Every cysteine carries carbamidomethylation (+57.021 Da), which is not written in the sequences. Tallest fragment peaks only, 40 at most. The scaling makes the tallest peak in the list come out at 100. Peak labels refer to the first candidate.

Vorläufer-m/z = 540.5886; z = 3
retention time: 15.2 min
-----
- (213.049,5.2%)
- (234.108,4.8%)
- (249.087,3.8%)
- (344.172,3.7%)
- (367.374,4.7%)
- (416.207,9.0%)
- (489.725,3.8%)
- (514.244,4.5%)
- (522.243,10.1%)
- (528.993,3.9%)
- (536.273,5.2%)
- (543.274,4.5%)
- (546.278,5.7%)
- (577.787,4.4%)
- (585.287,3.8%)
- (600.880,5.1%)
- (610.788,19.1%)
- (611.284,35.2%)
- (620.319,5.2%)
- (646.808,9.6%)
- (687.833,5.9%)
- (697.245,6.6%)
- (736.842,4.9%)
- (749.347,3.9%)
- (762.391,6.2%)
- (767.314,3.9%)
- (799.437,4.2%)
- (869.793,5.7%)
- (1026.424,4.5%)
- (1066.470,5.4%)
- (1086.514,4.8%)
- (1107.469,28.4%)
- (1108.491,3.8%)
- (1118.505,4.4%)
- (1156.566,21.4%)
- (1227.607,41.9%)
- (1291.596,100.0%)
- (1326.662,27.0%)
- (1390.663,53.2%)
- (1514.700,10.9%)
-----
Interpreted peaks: y(6)²⁺ = 416.207; y(7)²⁺ = 489.725; y(8) = 1107.469; y(9)²⁺ = 610.788; y(10) = 1291.596; y(11) = 1390.663; y(9)-CH4SO = 1156.566; y(10)-CH4SO = 1227.607; y(11)-CH4SO = 1326.662; b(2)-NH3 = 213.049
Peptide: DNVAIEM(ox)ERNQER (prob. 99%)
Modified residues: oxidation on M7; Theoretical neutral mass: 1618.7369 Da; Mass error: +4.3 ppm; Backbone bonds with an ion: 6 of 12; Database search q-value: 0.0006

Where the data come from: Protease for the digest: trypsin. Data acquired on timsTOF Pro.